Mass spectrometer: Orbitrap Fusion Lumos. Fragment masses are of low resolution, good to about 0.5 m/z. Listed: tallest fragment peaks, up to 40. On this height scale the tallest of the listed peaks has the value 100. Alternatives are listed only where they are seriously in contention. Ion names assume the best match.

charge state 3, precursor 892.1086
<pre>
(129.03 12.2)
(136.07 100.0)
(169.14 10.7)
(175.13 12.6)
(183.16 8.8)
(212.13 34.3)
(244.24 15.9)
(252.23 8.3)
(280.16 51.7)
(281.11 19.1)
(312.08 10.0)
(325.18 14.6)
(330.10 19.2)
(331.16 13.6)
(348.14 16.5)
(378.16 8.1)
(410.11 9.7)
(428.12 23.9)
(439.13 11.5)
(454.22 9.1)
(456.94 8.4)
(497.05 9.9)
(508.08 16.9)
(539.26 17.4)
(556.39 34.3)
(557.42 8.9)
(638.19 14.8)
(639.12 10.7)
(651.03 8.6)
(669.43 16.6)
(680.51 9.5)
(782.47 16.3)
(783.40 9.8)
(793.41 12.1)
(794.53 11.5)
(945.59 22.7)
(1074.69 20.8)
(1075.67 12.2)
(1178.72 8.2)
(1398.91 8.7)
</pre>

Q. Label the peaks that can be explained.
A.
imm Y: 136.07
b3-H3PO4+: 280.16
y5+: 556.39
y8+: 945.59
y9+: 1074.69
y5-NH3+: 539.26
y6+: 669.43
y7+: 782.47
y1+: 175.13
y9+ iso1: 1075.67
y14++ or y21-H2O+++: 793.41
b9-H3PO4++: 497.05
y7+ iso1: 783.40
y5+ iso1: 557.42
y12+: 1398.91
b3+: 378.16

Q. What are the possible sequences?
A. T(ph)PVDDKEPQSVPNIEYLLPNIGR
Match confidence: 95%

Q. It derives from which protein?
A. Rho GTPase-activating protein 23 (Arhgap23, Q69ZH9), residues 1103 to 1125.

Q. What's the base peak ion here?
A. m/z 136.07 is labelled imm Y, which refers to the immonium ion of tyrosine.

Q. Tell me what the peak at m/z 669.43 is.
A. m/z 669.43 represents y6+, namely the last 6 residues (LPNIGR), charge 1+.

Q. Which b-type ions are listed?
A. b3.